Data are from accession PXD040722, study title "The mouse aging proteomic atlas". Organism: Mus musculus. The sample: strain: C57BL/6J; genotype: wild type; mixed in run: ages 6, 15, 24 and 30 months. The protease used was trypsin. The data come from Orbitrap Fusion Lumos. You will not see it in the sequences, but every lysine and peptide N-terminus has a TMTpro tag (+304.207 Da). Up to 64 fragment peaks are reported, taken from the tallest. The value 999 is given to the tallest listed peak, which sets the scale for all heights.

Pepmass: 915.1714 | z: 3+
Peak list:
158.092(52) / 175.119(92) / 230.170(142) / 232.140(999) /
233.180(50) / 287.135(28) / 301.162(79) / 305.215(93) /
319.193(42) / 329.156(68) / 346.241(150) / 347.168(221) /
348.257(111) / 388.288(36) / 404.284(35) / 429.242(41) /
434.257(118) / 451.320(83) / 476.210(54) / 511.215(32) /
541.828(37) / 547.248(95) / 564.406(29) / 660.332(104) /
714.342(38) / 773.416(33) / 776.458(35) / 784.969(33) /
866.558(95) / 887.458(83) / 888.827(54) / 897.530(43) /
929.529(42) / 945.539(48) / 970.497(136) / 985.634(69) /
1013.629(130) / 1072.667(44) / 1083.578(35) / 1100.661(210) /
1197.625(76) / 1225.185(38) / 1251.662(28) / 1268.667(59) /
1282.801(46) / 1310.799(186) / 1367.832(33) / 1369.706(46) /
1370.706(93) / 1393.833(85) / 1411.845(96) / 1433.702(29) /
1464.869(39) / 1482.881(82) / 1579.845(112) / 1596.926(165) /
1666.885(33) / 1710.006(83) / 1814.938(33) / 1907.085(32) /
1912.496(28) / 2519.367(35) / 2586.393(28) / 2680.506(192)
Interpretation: EKFSPLTANLM[Oxidation]NLLAEN[Deamidated]GR
Assignment confidence: 0.99
Modifications: oxidation on M11 and deamidation on N17
Bond coverage: 17 of 18
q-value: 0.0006
Identified fragments:
y1-NH3 158.092
y1 175.119
y2 232.140
internal TAN 287.135
whole tag 305.215
y3-H2O 329.156
y3 347.168
b1 434.257
y4 476.210
b4-H2O++ 541.828
y5 547.248
y6 660.332
y7 773.416
b2 866.558
y8 887.458
y9-CH4SO 970.497
a3 985.634
b3 1013.629
a4 1072.667
y10-CH4SO 1083.578
b4 1100.661
y11-CH4SO 1197.625
y12-CH4SO 1268.667
a6 1282.801
b6 1310.799
y13-CH4SO 1369.706
b7-H2O 1393.833
b7 1411.845
y13 1433.702
b8-H2O 1464.869
b8 1482.881
y15-CH4SO 1579.845
b9 1596.926
y16-CH4SO 1666.885
b10 1710.006
b12-CH4SO 1907.085